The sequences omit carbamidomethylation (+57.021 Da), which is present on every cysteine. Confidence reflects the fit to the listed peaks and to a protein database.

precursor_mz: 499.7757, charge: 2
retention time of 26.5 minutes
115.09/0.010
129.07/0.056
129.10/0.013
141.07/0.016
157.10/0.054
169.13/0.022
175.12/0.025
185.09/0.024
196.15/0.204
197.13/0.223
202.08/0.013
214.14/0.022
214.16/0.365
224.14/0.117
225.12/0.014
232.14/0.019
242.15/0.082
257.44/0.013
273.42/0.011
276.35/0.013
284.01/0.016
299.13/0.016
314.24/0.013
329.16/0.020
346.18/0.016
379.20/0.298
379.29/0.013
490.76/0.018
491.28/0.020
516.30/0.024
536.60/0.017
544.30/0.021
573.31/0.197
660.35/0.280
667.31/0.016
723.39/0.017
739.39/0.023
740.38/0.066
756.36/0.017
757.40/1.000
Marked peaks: 175.12 = y1 +R; 232.14 = y2 +G; 346.18 = y3 +N; 516.30 = y5 +GL; 573.31 = y6 +G; 660.35 = y7 +S; 757.40 = y8 +P; 379.20 = y8++; 242.15 = b2 +QL; 329.16 = y3-NH3; 739.39 = y8-H2O; 740.38 = y8-NH3; 224.14 = b2-H2O; 225.12 = b2-NH3; 214.16 = a2; 157.10 = internal PS-CO; 185.09 = internal PS; 202.08 = internal SGG
Suggested sequence: QLPSGGLNGR
Probability correct: 0.99
Modified residues: none
Chemical formula: C41H71N15O14
Precursor mass error: +6.4 ppm
Cleavages seen: 7 of 9
Protein: Geranylgeranyl transferase type-2 subunit beta (RABGGTB, P53611)
Location: 223-232
Species: Homo sapiens
Neutral mass: 997.537 Da
Residues whose order the peaks leave open: Q1-L2, G6-L7

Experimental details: Derived from Homo sapiens. The peptides result from digestion with trypsin. Ions fragmented via HCD.